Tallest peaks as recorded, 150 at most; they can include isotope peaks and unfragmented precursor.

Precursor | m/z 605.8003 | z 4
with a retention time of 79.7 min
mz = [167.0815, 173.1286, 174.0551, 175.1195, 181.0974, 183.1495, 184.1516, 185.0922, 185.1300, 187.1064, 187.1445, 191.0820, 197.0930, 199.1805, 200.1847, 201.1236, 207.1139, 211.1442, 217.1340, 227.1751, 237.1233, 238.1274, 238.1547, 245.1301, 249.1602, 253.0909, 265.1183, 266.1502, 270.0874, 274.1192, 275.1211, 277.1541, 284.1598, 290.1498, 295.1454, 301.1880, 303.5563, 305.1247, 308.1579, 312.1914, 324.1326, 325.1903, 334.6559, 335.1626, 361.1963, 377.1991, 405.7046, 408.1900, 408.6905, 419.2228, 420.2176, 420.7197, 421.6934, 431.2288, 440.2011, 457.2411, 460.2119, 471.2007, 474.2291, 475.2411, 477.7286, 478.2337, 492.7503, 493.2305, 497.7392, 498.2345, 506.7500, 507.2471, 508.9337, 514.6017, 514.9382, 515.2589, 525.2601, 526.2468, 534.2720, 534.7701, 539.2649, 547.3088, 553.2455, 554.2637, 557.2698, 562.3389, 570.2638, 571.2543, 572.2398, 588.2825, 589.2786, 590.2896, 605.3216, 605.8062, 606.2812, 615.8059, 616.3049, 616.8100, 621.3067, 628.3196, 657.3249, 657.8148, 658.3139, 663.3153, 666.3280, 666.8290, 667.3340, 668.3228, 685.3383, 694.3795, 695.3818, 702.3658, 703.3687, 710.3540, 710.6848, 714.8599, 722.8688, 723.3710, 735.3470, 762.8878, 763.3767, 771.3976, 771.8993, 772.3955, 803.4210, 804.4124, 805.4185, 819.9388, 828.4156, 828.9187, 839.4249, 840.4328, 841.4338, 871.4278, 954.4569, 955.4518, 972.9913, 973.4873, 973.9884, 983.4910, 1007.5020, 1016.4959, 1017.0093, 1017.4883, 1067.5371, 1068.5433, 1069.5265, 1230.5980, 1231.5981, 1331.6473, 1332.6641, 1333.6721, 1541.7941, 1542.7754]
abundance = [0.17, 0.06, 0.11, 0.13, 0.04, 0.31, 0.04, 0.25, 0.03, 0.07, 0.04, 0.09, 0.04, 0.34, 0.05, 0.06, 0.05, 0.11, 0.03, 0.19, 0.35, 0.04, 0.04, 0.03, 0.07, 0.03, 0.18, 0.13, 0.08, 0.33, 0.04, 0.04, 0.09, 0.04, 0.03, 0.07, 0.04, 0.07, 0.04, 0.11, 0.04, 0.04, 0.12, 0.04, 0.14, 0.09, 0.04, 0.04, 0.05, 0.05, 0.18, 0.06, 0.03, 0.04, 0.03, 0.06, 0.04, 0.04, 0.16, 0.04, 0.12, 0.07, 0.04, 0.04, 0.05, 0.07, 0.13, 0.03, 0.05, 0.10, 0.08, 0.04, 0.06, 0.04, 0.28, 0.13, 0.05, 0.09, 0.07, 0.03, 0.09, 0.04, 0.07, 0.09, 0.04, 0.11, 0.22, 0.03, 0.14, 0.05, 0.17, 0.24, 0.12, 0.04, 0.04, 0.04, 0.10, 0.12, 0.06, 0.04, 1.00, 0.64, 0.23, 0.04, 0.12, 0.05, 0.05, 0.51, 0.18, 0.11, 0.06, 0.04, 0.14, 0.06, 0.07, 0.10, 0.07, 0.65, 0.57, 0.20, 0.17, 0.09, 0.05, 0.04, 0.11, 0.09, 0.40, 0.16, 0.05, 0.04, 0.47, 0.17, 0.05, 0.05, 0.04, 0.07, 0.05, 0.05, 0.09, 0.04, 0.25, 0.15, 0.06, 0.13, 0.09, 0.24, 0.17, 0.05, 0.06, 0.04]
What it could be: {"GSFPSVW(kyn)NPITYLDHNNLWR": "90%"}
Molecular formula: C112H158N30O31
Precursor mass error: +0.5 ppm
Explained intensity: 69%
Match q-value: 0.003
Order not shown by the fragments: G1-F3, V6-W7, N16-L18
Matched peaks: 666.3280 y10(2+), 771.3976 y12(2+), 666.8290 y10(2+) M+1, 771.8993 y12(2+) M+1, 702.3658 y5, 954.4569 y7, 839.4249 y6, 237.1233 int. TY-CO, 274.1192 b3-H2O, 183.1495 int. PI-CO, 534.2720 y8(2+), 185.0922 int. PS, 1067.5371 y8, 615.8059 y9(2+), 1331.6473 y10, 667.3340 y10(2+) M+2, 772.3955 y12(2+) M+2, 703.3687 int. PITYLD, 265.1183 int. TY, 420.2176 y6(2+), 955.4518 y7 M+1, 167.0815 int. PS-H2O, 840.4328 y6 M+1, 1068.5433 y8 M+1, 722.8688 y11(2+), 361.1963 y2, 175.1195 y1, 534.7701 y8(2+) M+1, 266.1502 int. PSV-H2O, 1230.5980 y9, 685.3383 y5-NH3, 616.3049 y9(2+) M+1, 477.7286 y7(2+), 657.8148 y10-NH3(2+), 312.1914 int. PIT, 211.1442 int. PI, 710.3540 y17(3+), 828.4156 y13(2+), 762.8878 y12-NH3(2+), 514.6017 y12(3+), 657.3249 y10-H2O(2+), 828.9187 y13(2+) M+1, 557.2698 b6-H2O, 284.1598 int. PSV, 1231.5981 y9 M+1, 514.9382 y12(3+) M+1, 305.1247 int. W(kyn)N, 478.2337 y7(2+) M+1, 187.1064 int. SV, 249.1602 int. YL-CO, 658.3139 y10-NH3(2+) M+1, 1541.7941 y12, 710.6848 y17(3+) M+1, 420.7197 y6(2+) M+1, 525.2601 y8-H2O(2+), 723.3710 y11(2+) M+1, 841.4338 y6 M+2, 973.4873 y15(2+) M+1, 1016.4959 y16(2+), 1007.5020 y16-H2O(2+), 972.9913 y15(2+), 277.1541 int. YL, 616.8100 y9(2+) M+2, 973.9884 y15(2+) M+2, 493.2305 int. TYLD, 290.1498 int. VW(kyn), 275.1211 b3-H2O M+1, 238.1274 int. TY-CO M+1, 515.2589 int. W(kyn)NPI, 431.2288 int. FPSV, 184.1516 int. PI-CO M+1, 245.1301 int. FP, 253.0909 int. DH, 217.1340 int. FP-CO

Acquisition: Taxonomy: Bos taurus. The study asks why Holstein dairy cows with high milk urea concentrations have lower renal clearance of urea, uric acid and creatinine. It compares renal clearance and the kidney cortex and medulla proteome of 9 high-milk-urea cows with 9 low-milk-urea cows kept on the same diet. Conditions of this sample: strain: German Holstein; material: kidney cortex and medulla; medium: total mixed ration, 15% crude protein. Digestion of the proteins employed trypsin. Spectra from Q Exactive HF.